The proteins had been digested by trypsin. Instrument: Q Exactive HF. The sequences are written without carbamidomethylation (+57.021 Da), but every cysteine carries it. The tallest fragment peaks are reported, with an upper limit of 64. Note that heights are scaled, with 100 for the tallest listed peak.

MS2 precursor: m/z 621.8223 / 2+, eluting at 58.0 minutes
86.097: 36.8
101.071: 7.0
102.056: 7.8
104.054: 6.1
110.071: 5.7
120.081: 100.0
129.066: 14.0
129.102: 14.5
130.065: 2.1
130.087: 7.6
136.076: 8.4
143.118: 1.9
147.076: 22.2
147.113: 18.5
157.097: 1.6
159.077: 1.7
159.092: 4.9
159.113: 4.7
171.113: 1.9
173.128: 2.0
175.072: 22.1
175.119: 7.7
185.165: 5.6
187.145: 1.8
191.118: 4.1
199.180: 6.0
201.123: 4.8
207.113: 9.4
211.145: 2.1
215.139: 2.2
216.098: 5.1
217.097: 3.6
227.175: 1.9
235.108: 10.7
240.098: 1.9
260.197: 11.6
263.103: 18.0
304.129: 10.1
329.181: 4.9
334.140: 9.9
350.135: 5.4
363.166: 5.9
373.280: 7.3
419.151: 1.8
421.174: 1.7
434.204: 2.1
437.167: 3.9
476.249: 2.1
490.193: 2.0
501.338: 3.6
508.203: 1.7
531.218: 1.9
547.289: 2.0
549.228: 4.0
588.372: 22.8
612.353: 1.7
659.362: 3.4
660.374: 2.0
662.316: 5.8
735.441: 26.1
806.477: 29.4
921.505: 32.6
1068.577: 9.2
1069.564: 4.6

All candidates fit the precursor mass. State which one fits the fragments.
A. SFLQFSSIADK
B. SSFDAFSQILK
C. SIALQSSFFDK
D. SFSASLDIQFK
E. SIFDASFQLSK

Option B. The matched b and y ions number 3 for A, 12 for B, 2 for C, 3 for D and 2 for E.

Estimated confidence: high, 99%
Ion assignments: 86.10 imm L/I | 101.07 imm Q | 120.08 imm F | 129.10 y1-18 | 130.09 y1-17 | 147.08 a2 | 147.11 y1 | 175.07 b2 | 199.18 int(IL-28) | 207.11 int(SF-28) | 216.10 int(SQ) | 217.10 int(SF-18) | 227.18 int(IL) | 235.11 int(SF) | 260.20 y2 | 263.10 int(FD) | 304.13 b3-18 | 329.18 int(SQI) | 334.14 int(FDA) | 350.14 int(SFD) | 363.17 int(FSQ) | 373.28 y3 | 421.17 int(SFDA) | 434.20 int(AFSQ) | 437.17 b4 | 476.25 int(FSQI) | 490.19 b5-18 | 501.34 y4 | 508.20 b5 | 588.37 y5 | 735.44 y6 | 806.48 y7 | 921.51 y8 | 1068.58 y9